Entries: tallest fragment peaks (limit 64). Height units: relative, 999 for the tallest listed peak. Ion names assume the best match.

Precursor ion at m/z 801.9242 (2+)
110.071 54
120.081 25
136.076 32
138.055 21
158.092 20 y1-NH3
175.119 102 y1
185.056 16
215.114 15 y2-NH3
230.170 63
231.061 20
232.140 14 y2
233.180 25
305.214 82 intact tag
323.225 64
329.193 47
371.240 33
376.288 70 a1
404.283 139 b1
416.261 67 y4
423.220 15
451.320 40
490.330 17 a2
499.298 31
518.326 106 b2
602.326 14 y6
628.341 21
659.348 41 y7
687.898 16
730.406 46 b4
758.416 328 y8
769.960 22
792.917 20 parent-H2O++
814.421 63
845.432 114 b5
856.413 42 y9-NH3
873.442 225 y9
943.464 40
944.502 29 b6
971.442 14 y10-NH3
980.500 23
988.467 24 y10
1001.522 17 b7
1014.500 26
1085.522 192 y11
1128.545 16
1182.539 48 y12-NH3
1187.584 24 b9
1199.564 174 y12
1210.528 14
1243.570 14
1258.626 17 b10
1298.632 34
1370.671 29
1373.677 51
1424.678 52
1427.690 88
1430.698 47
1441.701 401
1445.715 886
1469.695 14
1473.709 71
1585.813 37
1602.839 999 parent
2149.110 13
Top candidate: (tmtpro)-VNPDDVGGEALGR
Confidence: confident, 99%
PTMs: a TMTpro tag on the N-terminus
Calculated monoisotopic mass: 1601.8334 Da
Precursor mass error: +0.3 ppm
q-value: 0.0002
Precursor neutral mass: 1601.834 Da
Order not shown by the fragments: G8-E9

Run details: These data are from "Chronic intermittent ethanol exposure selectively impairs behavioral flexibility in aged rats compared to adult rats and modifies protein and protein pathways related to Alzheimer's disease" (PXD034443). Organism: Rattus norvegicus. Recorded for this sample: material: hippocampus; time: young adult (8 weeks old at start); tmt mix: ethanol gavage and water gavage rats; fraction: 22. Proteins were proteolysed with trypsin. The mass spectrometer was Q Exactive HF.